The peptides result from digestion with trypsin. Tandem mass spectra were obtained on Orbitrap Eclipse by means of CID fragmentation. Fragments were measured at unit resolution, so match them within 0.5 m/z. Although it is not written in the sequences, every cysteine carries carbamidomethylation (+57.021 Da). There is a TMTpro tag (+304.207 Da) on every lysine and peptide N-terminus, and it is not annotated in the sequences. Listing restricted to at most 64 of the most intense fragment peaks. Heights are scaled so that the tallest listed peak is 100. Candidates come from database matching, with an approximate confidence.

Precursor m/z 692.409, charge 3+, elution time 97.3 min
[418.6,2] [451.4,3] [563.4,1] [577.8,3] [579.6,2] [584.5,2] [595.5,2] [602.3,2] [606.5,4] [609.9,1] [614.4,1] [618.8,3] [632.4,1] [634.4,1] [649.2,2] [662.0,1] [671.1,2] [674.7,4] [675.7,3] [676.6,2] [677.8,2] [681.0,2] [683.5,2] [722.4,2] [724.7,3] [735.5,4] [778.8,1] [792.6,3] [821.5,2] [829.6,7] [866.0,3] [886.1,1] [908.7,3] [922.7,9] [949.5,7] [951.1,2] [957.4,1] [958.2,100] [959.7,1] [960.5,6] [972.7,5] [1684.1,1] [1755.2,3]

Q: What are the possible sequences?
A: ITIFEKENFIGR
Confidence in the match: high

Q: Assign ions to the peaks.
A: y7++ (584.5) | y5+ (606.5) | y8++ (649.2) | b8++ (792.6) | y11++ (829.6) | b9++ (866.0) | b5+ (908.7) | b10++ (922.7) | b11++ (951.1)

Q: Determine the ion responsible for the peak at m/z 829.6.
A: That's y11++ at m/z 829.6, in other words the last 11 residues (TIFEKENFIGR), charge 2+.